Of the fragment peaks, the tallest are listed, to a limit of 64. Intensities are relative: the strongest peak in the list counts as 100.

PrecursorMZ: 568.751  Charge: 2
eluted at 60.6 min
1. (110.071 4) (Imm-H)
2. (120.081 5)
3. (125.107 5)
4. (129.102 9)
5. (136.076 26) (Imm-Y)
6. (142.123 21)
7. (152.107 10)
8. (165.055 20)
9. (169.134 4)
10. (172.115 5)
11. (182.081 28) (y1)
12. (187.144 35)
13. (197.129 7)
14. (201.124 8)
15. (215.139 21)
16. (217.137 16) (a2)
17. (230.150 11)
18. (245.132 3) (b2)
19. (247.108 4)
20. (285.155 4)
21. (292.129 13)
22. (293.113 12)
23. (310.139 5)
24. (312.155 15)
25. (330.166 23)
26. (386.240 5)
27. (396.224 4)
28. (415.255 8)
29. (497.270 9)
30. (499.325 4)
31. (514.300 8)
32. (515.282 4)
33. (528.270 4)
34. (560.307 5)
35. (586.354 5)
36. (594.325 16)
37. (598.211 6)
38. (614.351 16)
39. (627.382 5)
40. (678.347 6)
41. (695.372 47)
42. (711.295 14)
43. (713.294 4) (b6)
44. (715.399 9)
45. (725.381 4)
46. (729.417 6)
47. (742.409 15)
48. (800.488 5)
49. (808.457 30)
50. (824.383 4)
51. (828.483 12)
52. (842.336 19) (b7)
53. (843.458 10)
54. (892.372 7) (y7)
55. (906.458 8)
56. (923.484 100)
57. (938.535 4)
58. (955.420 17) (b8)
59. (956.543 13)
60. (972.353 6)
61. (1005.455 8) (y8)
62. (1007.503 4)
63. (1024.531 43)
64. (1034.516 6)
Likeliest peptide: MLDSHEELY
How sure: 99%
Molecular formula: C49H73N11O18S | Calculated mass: 1135.4856 Da | Intensity explained: 16% | Cleavages seen: 5 of 8 | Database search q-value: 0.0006 | Source protein: Cytoplasmic dynein 1 heavy chain 1 (DYNC1H1, Q14204) | Protein positions: 3043-3051 | Order not shown by the fragments: D3-E6
Likely interfering peptide: LTDITKGVQY, 2+, precursor 569.31. Ions: b2 215.14, y2 310.14, b3 330.17, y5 594.33, y6 695.37, b7 729.42, y7 808.46, b8 828.48, y8 923.48, b9 956.54, y9 1024.53

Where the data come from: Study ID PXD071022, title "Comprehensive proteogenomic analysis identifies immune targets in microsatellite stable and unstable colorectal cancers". Derived from Homo sapiens. Conditions of this sample: material: primary tumor tissue (rectum); clinical group: rectum adenocarcinoma; extract: HLA class I peptides (W6/32 immunoprecipitation). Enzyme: none (no digestion step). Recorded on Orbitrap Ascend.